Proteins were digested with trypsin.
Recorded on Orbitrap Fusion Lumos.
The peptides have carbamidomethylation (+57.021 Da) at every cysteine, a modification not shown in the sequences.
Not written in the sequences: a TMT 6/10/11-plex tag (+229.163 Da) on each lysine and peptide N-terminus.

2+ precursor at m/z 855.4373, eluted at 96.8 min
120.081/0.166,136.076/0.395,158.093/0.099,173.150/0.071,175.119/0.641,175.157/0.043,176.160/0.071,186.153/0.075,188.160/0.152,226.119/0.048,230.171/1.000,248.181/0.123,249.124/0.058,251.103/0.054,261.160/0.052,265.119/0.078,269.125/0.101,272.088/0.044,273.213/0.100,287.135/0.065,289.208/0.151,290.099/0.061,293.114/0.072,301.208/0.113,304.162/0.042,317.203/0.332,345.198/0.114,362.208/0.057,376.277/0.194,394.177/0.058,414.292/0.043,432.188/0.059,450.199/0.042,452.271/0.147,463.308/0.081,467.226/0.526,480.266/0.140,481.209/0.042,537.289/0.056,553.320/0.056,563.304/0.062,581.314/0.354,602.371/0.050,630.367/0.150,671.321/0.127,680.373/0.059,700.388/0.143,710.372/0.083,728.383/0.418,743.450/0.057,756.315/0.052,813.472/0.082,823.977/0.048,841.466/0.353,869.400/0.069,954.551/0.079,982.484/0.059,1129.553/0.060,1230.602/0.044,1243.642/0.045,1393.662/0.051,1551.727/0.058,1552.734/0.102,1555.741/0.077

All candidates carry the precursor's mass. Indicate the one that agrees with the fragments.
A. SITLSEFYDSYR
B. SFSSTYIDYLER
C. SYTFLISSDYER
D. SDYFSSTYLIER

SYTFLISSDYER, choice C. The b and y ions that match come to 3 for A, 4 for B, 16 for C and 4 for D.

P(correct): 99%
Fragment ions:
y1 175.119
y2 304.162
y3 467.226
y6 756.315
y7 869.400
y8 982.484
y9 1129.553
y10 1230.602
y11 1393.662
b1 317.203
b2 480.266
b3 581.314
b4 728.383
b5 841.466
b6 954.551
b9 1243.642
y1-NH3 158.093
y2-NH3 287.135
y3-NH3 450.199
b3-H2O 563.304
b4-H2O 710.372
a1 289.208
a2 452.271
a3 553.320
a4 700.388
a5 813.472
TF internal 249.124
FL internal 261.160
YT internal 265.119
SSD-H2O internal 272.088
SSD internal 290.099
YE internal 293.114
TFL internal 362.208
imm. F 120.081
imm. Y 136.076
cleaved tag 230.171